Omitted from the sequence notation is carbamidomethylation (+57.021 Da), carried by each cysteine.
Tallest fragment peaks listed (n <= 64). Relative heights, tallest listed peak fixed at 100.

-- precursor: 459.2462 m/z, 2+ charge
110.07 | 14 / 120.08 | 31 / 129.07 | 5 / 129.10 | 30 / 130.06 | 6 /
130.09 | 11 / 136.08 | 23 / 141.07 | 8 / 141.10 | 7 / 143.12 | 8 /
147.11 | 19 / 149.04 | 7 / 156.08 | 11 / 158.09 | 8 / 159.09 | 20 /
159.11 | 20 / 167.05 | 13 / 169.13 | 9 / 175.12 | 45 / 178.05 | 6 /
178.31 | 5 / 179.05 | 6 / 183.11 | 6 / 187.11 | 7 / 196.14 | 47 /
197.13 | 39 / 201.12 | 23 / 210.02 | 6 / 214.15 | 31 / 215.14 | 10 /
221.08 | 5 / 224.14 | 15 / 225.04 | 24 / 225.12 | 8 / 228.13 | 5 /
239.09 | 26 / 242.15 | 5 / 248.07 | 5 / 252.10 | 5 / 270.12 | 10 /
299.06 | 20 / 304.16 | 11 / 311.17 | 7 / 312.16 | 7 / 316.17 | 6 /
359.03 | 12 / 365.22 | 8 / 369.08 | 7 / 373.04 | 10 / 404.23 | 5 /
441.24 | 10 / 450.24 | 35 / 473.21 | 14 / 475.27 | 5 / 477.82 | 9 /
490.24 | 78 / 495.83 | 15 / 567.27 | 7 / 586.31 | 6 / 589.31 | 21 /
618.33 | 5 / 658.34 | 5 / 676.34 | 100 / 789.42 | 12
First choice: QLSVWER
Confidence: near certain, 99%
Molecular formula: C41H64N12O12; Precursor error: +1.3 ppm; Matched intensity: 47%; Bond coverage: 6 of 6; Observed mass: 916.478 Da; Order not shown by the fragments: none
Fragment assignments:
110.07 | 14 ? / 120.08 | 31 ? / 129.07 | 5 ? / 129.10 | 30 ? / 130.06 | 6 ? /
130.09 | 11 ? / 136.08 | 23 ? / 141.07 | 8 ? / 141.10 | 7 ? / 143.12 | 8 ? /
147.11 | 19 ? / 149.04 | 7 ? / 156.08 | 11 ? / 158.09 | 8 y1-NH3 / 159.09 | 20 Imm-W /
159.11 | 20 SV-CO internal / 167.05 | 13 ? / 169.13 | 9 ? / 175.12 | 45 y1 / 178.05 | 6 ? /
178.31 | 5 ? / 179.05 | 6 ? / 183.11 | 6 LS-H2O internal / 187.11 | 7 SV internal / 196.14 | 47 ? /
197.13 | 39 ? / 201.12 | 23 LS internal / 210.02 | 6 ? / 214.15 | 31 a2 / 215.14 | 10 ? /
221.08 | 5 ? / 224.14 | 15 b2-H2O / 225.04 | 24 ? / 225.12 | 8 b2-NH3 / 228.13 | 5 ? /
239.09 | 26 ? / 242.15 | 5 b2 / 248.07 | 5 ? / 252.10 | 5 ? / 270.12 | 10 ? /
299.06 | 20 ? / 304.16 | 11 y2 / 311.17 | 7 b3-H2O / 312.16 | 7 b3-NH3 / 316.17 | 6 ? /
359.03 | 12 ? / 365.22 | 8 ? / 369.08 | 7 ? / 373.04 | 10 ? / 404.23 | 5 ? /
441.24 | 10 ? / 450.24 | 35 p-H2O(2+) / 473.21 | 14 y3-NH3 / 475.27 | 5 ? / 477.82 | 9 ? /
490.24 | 78 y3 / 495.83 | 15 ? / 567.27 | 7 ? / 586.31 | 6 ? / 589.31 | 21 y4 /
618.33 | 5 ? / 658.34 | 5 ? / 676.34 | 100 y5 / 789.42 | 12 y6

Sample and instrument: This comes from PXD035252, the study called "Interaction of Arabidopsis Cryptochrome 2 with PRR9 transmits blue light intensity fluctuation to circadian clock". The sample was obtained from Arabidopsis thaliana. Experimental condition: genotype: PRR9:PRR9-GFP transgenic; material: seedlings; treatment: blue light 40 µmol m-2 s-1; time: 5 h blue light from ZT0 (ZT5); medium: MS medium with 3% sucrose; extract: GFP-Trap immunoprecipitation of PRR9-GFP, on-bead trypsin digest. For digestion, trypsin was used. Instrument: Orbitrap Fusion Lumos, HCD.